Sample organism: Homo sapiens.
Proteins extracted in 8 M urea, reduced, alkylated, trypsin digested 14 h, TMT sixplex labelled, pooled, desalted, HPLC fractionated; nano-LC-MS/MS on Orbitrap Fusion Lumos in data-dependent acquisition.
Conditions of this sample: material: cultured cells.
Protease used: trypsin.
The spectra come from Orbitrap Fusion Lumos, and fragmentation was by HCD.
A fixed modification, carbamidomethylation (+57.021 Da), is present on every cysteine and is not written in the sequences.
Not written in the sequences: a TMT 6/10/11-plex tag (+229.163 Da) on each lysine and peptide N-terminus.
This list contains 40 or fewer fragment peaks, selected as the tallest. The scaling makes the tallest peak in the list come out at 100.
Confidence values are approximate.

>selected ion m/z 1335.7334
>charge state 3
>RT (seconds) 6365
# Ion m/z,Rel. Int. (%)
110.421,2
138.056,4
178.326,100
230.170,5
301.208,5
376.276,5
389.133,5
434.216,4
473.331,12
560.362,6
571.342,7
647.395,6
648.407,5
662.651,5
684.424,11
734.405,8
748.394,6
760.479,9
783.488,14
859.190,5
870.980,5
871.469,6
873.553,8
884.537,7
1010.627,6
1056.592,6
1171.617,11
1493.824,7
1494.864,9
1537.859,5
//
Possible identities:
  AVGNIVTGDDIQTQVILNCSALPCLLHLLSSPK - good, 90%
Molecular formula: C170[13C]8H300N44[15N]2O53S2
Calculated monoisotopic mass: 4004.1844 Da
Explained intensity: 42%
Bond coverage: 13 of 32
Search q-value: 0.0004
Interpreted peaks: 376.276 is y1, 473.331 is y2, 560.362 is y3, 647.395 is y4, 760.479 is y5, 1010.627 is y7, 301.208 is b1, 571.342 is b4, 684.424 is b5, 783.488 is b6, 884.537 is b7, 1056.592 is b9, 1171.617 is b10, 389.133 is int. TGDD, 734.405 is int. PCLLHL, 230.170 is tag ion